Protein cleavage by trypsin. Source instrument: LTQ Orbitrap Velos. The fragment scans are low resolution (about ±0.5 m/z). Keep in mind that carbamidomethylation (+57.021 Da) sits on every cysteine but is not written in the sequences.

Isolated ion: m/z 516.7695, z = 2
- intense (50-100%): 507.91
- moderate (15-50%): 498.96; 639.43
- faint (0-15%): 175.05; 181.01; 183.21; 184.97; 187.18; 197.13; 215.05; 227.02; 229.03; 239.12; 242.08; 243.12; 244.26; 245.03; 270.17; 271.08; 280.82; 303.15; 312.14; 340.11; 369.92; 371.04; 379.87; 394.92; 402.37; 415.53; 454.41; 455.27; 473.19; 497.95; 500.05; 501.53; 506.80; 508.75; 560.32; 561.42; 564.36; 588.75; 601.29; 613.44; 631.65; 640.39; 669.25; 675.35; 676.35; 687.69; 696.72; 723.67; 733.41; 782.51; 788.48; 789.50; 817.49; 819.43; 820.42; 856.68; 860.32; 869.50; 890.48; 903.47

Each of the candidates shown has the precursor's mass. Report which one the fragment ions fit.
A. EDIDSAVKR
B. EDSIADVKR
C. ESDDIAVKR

A - EDIDSAVKR.

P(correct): 99%
Identified fragments:
- 175.05: y(1)
- 303.15: y(2)
- 402.37: y(3)
- 560.32: y(5)
- 675.35: y(6)
- 788.48: y(7)
- 394.92: y(7)++
- 245.03: b(2)
- 340.11: b(3)-H2O
- 507.91: parent-H2O++
- 561.42: y(5) isotope
- 676.35: y(6) isotope